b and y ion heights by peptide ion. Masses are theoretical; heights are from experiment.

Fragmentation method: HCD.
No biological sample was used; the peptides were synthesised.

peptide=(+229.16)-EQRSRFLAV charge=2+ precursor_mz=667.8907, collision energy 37
118.086 (5) y(1)
189.123 (14) y(2)
359.213 (38) b(1)
443.756 (43) b(5)++
487.271 (14) b(2)
488.788 (100) y(8)++
517.291 (14) b(6)++
573.833 (29) b(7)++
605.377 (10) y(5)
609.351 (57) b(8)++
643.372 (14) b(3)
692.409 (19) y(6)
976.569 (10) y(8)

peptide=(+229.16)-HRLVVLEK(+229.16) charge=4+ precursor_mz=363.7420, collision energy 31
245.832 (2) b(4)+++
262.169 (16) b(2)++
318.711 (16) b(3)++
367.229 (3) b(1)
368.245 (87) b(4)++
376.276 (90) y(1)
417.779 (100) b(5)++
474.321 (28) b(6)++
505.318 (50) y(2)
618.402 (4) y(3)
636.414 (2) b(3)
735.483 (11) b(4)
834.551 (7) b(5)

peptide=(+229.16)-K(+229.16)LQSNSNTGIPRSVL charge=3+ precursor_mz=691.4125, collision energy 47
132.102 (9) y(1)
231.170 (32) y(2)
294.218 (100) b(1)++
350.760 (58) b(2)++
414.789 (89) b(3)++
474.303 (9) y(4)
515.326 (54) b(5)++
558.843 (28) b(6)++
571.356 (75) y(5)
587.428 (51) b(1)
615.864 (42) b(7)++
666.388 (11) b(8)++
684.440 (7) y(6)
694.899 (18) b(9)++
700.512 (11) b(2)
741.462 (25) y(7)
828.571 (9) b(3)
842.509 (11) y(8)
956.552 (9) y(9)
1029.646 (4) b(5)
1043.584 (7) y(10)
1157.627 (5) y(11)
1244.659 (7) y(12)
1372.718 (5) y(13)
1485.802 (4) y(14)

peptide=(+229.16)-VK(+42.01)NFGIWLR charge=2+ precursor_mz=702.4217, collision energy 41
175.119 (100) y(1)
288.203 (14) y(2)
329.239 (40) b(1)
380.731 (9) b(4)++
409.242 (7) b(5)++
474.282 (12) y(3)
499.344 (29) b(2)
558.824 (5) b(7)++
587.366 (4) y(4)
613.387 (36) b(3)
644.388 (15) y(5)
760.456 (19) b(4)
791.456 (12) y(6)
817.477 (95) b(5)
905.499 (17) y(7)
930.561 (57) b(6)
1075.605 (30) y(8)
1116.640 (10) b(7)

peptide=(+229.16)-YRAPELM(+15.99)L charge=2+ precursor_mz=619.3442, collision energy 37
132.102 (9) y(1)
279.137 (17) y(2)
359.216 (3) b(4)++
392.221 (4) y(3)
393.234 (6) b(1)
423.231 (8) y(7)++
423.737 (100) b(5)++
480.279 (59) b(6)++
549.335 (11) b(2)
553.797 (34) b(7)++
618.317 (5) y(5)
620.372 (8) b(3)
689.354 (3) y(6)
717.424 (1) b(4)
845.455 (3) y(7)
846.467 (28) b(5)
959.551 (15) b(6)
1106.587 (1) b(7)

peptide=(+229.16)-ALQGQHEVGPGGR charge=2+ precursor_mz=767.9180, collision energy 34
175.119 (48) y(1)
301.207 (100) b(1)
386.215 (27) y(4)
414.291 (48) b(2)
432.748 (30) b(6)++
443.236 (81) y(5)
497.269 (59) b(7)++
542.305 (61) y(6)
575.314 (26) b(9)++
671.347 (31) y(7)
727.430 (41) b(5)
808.406 (36) y(8)
864.489 (38) b(6)
1092.600 (41) b(8)
1121.545 (46) y(11)
1234.629 (56) y(12)

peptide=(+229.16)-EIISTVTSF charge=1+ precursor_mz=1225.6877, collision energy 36
253.118 (1) y(2)
359.213 (100) b(1)
472.297 (100) b(2)
585.381 (58) b(3)
672.413 (50) b(4)
773.461 (35) b(5)
872.529 (11) b(6)
973.577 (6) b(7)
1060.609 (1) b(8)

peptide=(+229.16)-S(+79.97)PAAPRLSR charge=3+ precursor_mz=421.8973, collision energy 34
175.119 (12) y(1)
262.151 (3) y(2)
314.698 (22) y(5)++
350.217 (25) y(6)++
375.235 (12) y(3)
385.735 (5) y(7)++
397.169 (32) b(1)
434.262 (100) y(8)++
445.228 (1) b(6)++
494.221 (3) b(2)
545.286 (1) b(8)++
565.258 (16) b(3)
628.389 (2) y(5)
636.296 (4) b(4)

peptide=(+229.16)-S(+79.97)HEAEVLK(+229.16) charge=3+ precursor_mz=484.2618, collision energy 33
245.184 (5) y(2)++
267.617 (11) b(2)++
294.718 (1) y(3)++
332.139 (49) b(3)++
367.657 (41) b(4)++
376.276 (70) y(1)
397.169 (2) b(1)
432.179 (86) b(5)++
481.713 (15) b(6)++
489.360 (100) y(2)
534.227 (4) b(2)
588.428 (33) y(3)
663.270 (6) b(3)
717.471 (19) y(4)
734.307 (4) b(4)
788.508 (9) y(5)
863.350 (8) b(5)
962.418 (2) b(6)